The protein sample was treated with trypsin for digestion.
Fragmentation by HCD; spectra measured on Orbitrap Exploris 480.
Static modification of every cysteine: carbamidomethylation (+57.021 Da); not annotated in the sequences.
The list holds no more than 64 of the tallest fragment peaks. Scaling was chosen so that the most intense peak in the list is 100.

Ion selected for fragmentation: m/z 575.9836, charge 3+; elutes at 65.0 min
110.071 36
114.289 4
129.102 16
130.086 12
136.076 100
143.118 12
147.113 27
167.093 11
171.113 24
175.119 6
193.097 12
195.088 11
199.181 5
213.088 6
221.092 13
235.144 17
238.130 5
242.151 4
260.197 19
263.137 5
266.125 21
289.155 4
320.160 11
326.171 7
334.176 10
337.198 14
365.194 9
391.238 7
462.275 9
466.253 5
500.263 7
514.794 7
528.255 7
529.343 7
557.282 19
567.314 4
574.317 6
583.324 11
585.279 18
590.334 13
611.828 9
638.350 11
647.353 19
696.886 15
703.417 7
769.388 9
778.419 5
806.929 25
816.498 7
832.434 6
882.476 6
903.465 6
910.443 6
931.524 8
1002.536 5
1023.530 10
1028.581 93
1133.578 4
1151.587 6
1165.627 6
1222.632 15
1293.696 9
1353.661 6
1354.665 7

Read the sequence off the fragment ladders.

The precursor, m/z 575.9836 with charge state 3+, has neutral mass 1724.929 Da.

From the C-terminus, the y series, with water plus one proton (19.018) as its origin:
y1 147.113: +128.095 = K
y2 260.197: +113.084 = L/I
y3 391.238: +131.041 = M
y4 462.275: +71.037 = A
y5 590.334: +128.059 = Q
y6 703.417: +113.083 = L/I
y7 816.498: +113.081 = L/I
y8 931.524: +115.026 = D
y9 1028.581: +97.057 = P
y 1293.696: +265.115 = tentatively H + Q, order unknown
Going from the last y ion to the whole peptide (MH+): 432.24 = an unresolved gap

b series, N-terminal end first, starting from the mass of a proton (1.007):
b2 171.113: +170.106 = tentatively A + V, or G + L/I, order unknown
b3 334.176: +163.063 = Y
b 910.443: +576.267 = an unresolved gap
b 1023.530: +113.087 = L/I

Across the two ladders, b 334.176 to the complement of y 1293.696: 99.07 = V

Sequence with mass gaps: <170.106>YV<265.115>PDLLQAMLK. Read L as L or I.

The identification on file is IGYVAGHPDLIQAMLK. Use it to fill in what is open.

170.106: IG, 170.106 by calculation
265.115: AGH, 265.117 by calculation
Whole peptide: calculated 1724.928 Da, measured 1724.929.

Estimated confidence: 0.99
Annotated peaks: 147.113 (y1) | 260.197 (y2) | 391.238 (y3) | 462.275 (y4) | 590.334 (y5) | 703.417 (y6) | 816.498 (y7) | 931.524 (y8) | 1028.581 (y9) | 514.794 (y9++) | 583.324 (y10++) | 1293.696 (y12) | 647.353 (y12++) | 696.886 (y13++) | 778.419 (y14++) | 806.929 (y15++) | 171.113 (b2) | 334.176 (b3) | 910.443 (b9) | 1023.530 (b10) | 129.102 (y1-H2O) | 130.086 (y1-NH3) | 574.317 (y10-H2O++) | 638.350 (y12-H2O++) | 143.118 (a2) | 167.093 (GH-CO internal) | 193.097 (GY-CO internal) | 195.088 (GH internal) | 213.088 (PD internal) | 221.092 (GY internal) | 235.144 (YV-CO internal) | 242.151 (IQ internal) | 263.137 (YV internal) | 266.125 (AGH internal) | 320.160 (GYV internal) | 326.171 (PDL internal) | 365.194 (VAGH internal) | 567.314 (PDLIQ internal) | 110.071 (Imm-H) | 136.076 (Imm-Y)